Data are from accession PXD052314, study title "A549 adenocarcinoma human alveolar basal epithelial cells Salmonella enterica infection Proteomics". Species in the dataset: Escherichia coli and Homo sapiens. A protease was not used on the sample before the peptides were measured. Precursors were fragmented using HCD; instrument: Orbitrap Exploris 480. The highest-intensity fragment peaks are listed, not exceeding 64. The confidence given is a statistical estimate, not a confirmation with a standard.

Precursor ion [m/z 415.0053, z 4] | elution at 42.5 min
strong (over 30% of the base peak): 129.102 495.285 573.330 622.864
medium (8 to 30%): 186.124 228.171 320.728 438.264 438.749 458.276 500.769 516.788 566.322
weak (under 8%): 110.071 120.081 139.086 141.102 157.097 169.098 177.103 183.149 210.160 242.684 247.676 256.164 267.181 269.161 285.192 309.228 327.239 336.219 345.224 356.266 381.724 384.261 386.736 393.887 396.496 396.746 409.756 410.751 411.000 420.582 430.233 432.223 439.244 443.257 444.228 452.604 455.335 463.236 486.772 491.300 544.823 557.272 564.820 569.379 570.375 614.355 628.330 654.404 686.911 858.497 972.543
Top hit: GKVKVGVNGFGRIGRL
How sure: 0.99
Mods: none
Molecular formula: C74H129N25O18
Matched intensity: 74%
Bonds covered: 10 of 15
From protein: Glyceraldehyde-3-phosphate dehydrogenase (GAPDH, P04406)
Residues: 2-17
Species: Homo sapiens
Order not shown by the fragments: G1-K2, G11-I13, G14-L16
Matched peaks: 129.102 internal VG-CO | 622.864 y12 2+ | 573.330 y11 2+ | 495.285 y9 2+ | 438.264 y8 2+ | 186.124 b2 | 458.276 y13 3+ | 228.171 internal KV | 120.081 immonium F | 285.192 b3 | 455.335 internal KVKV | 686.911 y13 2+ | 544.823 y10 2+ | 491.300 y14 3+ | 336.219 y6 2+ | 614.355 y12-NH3 2+ | 654.404 y6-NH3 | 486.772 y9-NH3 2+ | 564.820 y11-NH3 2+ | 169.098 b2-NH3 | 256.164 internal VGV | 267.181 b3-H2O | 569.379 b6 | 327.239 internal VKV | 409.756 y7 2+ | 410.751 precursor-NH3 4+ | 384.261 internal VKVG | 345.224 y3 | 157.097 internal VG | 972.543 y9-NH3 | 356.266 internal KVK | 411.000 precursor-NH3 4+ isotope | 858.497 y8-NH3 | 247.676 b5-H2O 2+